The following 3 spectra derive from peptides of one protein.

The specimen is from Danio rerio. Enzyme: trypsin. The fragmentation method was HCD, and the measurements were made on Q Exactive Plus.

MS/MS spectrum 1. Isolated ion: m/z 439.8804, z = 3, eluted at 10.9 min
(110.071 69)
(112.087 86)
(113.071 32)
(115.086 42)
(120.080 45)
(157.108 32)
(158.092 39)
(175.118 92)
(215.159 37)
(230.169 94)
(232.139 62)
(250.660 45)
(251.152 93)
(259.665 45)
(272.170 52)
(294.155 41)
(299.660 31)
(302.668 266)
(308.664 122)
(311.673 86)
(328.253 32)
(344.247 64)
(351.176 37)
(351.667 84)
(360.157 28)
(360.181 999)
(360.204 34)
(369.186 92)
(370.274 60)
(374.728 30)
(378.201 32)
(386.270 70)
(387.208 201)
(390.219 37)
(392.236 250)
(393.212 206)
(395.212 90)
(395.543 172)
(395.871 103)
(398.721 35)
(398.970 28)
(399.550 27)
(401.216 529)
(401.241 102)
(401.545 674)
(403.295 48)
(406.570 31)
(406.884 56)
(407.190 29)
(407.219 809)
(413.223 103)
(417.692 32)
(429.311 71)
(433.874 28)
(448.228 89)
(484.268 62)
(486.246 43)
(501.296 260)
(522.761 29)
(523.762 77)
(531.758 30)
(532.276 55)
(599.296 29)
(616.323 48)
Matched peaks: y1 +R 175.118, y2 +G 232.139, b1 +[TMT6plex]-R 386.270, b2 +D 501.296, b2²⁺ 251.152, b3 +D 616.323, b3²⁺ 308.664, y1-H2O 157.108, y1-NH3 158.092, y4-H3PO4 448.228, y5-H3PO4²⁺ 302.668, y6-H3PO4²⁺ 360.181, y7-H3PO4²⁺ 417.692, b2-NH3 484.268, b3-NH3 599.296, b3-H2O²⁺ 299.660, b4-NH3²⁺ 378.201, precursor-H3PO4³⁺ 407.219, precursor-H2O³⁺ 433.874, immonium R-NH3 112.087, immonium F 120.080, cleaved tag 230.169
Likeliest peptide: [TMT6plex]-RDDRFS[Phospho]GR
Confidence: near certain, 99%
Not ruled out: -

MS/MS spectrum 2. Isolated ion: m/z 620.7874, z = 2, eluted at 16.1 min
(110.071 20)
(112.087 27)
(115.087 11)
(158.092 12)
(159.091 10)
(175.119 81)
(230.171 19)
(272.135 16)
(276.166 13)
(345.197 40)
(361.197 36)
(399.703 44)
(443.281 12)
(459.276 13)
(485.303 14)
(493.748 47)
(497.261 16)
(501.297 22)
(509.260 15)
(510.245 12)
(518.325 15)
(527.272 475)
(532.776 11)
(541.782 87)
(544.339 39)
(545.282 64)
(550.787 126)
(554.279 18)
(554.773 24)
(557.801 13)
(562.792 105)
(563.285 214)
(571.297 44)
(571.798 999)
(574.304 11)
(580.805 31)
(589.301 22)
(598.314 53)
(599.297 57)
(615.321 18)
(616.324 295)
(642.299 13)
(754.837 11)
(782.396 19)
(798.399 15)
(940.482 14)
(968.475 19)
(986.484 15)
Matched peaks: y1 +R 175.119, y2 +W 361.197, b1 +[TMT6plex]-D 345.197, b2 +R 501.297, b3 +D 616.324, y1-NH3 158.092, y4-H3PO4 527.272, y5-H3PO4 642.299, y6-H3PO4 798.399, y6-H3PO4²⁺ 399.703, b3-H2O 598.314, b3-NH3 599.297, b5-H3PO4 782.396, b6-H3PO4 968.475, precursor-H3PO4²⁺ 571.798, internal-RD 272.135, immonium R-NH3 112.087, immonium W 159.091, cleaved tag 230.171
Likeliest peptide: [TMT6plex]-DRDPS[Phospho]WR
Confidence: near certain, 98%
Not ruled out: -

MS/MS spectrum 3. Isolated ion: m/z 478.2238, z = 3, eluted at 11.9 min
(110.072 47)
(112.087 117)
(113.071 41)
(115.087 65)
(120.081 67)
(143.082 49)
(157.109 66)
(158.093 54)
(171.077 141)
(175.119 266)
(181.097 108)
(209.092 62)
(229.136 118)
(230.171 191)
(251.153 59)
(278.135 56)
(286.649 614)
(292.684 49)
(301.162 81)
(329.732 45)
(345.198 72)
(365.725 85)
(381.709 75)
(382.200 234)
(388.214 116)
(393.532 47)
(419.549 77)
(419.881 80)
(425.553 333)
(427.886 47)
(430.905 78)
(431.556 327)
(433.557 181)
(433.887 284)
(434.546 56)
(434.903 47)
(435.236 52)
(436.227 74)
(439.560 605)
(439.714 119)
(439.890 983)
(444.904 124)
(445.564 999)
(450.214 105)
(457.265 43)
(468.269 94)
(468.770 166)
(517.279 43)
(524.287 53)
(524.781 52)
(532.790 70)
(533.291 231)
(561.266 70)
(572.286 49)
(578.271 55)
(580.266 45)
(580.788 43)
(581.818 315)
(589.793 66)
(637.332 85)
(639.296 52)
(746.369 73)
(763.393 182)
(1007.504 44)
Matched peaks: y1 +R 175.119, b1 +[TMT6plex]-D 345.198, b2²⁺ +R 251.153, b4 +FD 763.393, b4²⁺ 382.200, b5²⁺ +D 439.714, y1-H2O 157.109, y1-NH3 158.093, y3-H3PO4 301.162, y4-H3PO4 457.265, y4-H3PO4²⁺ 229.136, y5-H3PO4 572.286, y5-H3PO4²⁺ 286.649, b4-NH3 746.369, b8-H3PO4²⁺ 580.788, precursor-H3PO4³⁺ 445.564, immonium R-NH3 112.087, immonium F 120.081, cleaved tag 230.171
Likeliest peptide: [TMT6plex]-DRFDDRGS[Phospho]R
Confidence: near certain, 99%
Not ruled out: -

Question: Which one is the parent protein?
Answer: Eukaryotic translation initiation factor 4B (eif4bb, F1Q8G3).

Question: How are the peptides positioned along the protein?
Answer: RDDRFSGR (245-252), DRFDDRGSR (271-279), DRDPSWR (412-418).

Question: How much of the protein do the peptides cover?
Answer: 4% of the sequence (24 out of 632 residues).